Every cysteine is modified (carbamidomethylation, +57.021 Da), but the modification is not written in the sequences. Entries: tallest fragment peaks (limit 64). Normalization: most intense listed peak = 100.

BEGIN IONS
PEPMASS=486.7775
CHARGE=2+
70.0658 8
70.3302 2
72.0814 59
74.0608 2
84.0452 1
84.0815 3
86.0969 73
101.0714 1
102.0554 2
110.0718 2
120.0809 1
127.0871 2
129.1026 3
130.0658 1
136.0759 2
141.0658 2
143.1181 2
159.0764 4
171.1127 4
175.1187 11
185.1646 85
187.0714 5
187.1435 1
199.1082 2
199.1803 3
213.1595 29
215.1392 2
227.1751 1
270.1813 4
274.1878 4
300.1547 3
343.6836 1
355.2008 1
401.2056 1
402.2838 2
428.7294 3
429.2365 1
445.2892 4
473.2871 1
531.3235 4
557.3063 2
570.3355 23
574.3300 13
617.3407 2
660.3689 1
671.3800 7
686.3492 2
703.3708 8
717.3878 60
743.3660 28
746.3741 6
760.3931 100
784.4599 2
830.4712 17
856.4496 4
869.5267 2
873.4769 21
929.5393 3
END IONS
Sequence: VLGDKGEVR
Probability: 99%
Modifications: none; Chemical formula: C41H73N13O14; Calculated monoisotopic mass: 971.5400 Da; Precursor mass error: +0.5 ppm; Explained intensity: 70%; Bonds covered: 5 of 8; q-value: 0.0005; Protein's organism: Pseudomonas aeruginosa
Interpreted peaks:
mz,ion
175.1187,y1
274.1878,y2
703.3708,y6
760.3931,y7
873.4769,y8
213.1595,b2
270.1813,b3
686.3492,y6-NH3
743.3660,y7-NH3
856.4496,y8-NH3
428.7294,y8-NH3^2
185.1646,a2
143.1181,int(LG-CO)
159.0764,int(GE-CO)
171.1127,int(LG)
187.0714,int(GE)
72.0814,immonium V
84.0452,immonium E-H2O
84.0815,immonium K-NH3
86.0969,immonium L/I
102.0554,immonium E

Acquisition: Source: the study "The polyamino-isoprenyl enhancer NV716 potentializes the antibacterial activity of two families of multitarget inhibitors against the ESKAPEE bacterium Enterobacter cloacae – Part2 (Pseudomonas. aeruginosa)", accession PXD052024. The sample derives from Pseudomonas aeruginosa BWHPSA046. The sample: strain: PAO1; material: total cell lysate; extract: streptavidin enrichment of desthiobiotin-clicked proteins. Protease used: trypsin. Data were collected on Q Exactive Plus. Note that fragments of known charge are reported as if singly charged.